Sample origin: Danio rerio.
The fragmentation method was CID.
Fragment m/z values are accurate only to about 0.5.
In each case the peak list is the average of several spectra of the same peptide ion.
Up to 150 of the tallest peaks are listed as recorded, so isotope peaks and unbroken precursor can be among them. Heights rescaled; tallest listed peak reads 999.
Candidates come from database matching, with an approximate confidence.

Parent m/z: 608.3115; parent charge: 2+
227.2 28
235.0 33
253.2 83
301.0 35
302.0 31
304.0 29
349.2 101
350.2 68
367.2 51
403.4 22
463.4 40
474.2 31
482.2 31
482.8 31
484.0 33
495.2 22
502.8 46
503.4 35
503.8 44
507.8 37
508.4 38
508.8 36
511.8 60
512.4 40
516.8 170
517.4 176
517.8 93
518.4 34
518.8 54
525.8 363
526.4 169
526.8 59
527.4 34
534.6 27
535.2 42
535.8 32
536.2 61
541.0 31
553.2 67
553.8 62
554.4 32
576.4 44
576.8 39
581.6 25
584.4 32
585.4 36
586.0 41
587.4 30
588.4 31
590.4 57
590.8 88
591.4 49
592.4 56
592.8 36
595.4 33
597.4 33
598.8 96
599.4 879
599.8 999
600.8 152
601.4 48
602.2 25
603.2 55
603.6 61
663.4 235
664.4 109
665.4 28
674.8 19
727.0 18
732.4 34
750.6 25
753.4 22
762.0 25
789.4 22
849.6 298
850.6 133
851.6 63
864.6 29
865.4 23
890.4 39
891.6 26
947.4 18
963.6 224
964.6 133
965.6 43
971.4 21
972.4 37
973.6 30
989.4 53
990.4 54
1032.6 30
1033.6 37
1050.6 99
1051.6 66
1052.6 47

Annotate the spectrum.
227.2,b_2
253.2,y_2
349.2,y_3-H2O
367.2,y_3
463.4,b_4
525.8,b_9 2+
592.4,b_5
599.8,prec-H2O 2+
663.4,b_6
664.4,b_6 iso1
753.4,y_6
849.6,b_7
850.6,b_7 iso1
890.4,y_7
891.6,y_7 iso1
963.6,b_8
964.6,b_8 iso1
1032.6,b_9-H2O
1033.6,b_9-NH3
1050.6,b_9
1051.6,b_9 iso1

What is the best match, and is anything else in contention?
IIVHEAWNSF [firm]

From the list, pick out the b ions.
b2, b4, b5, b6, b7, b8 and b9.

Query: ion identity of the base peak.
Ion prec-H2O 2+ is the peak at m/z 599.8: the whole peptide after loss of water.

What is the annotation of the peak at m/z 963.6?
m/z: 963.6 | Ion: b_8 | Description: the first 8 residues (IIVHEAWN), charge 1+

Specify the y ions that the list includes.
y2, y3, y6 and y7.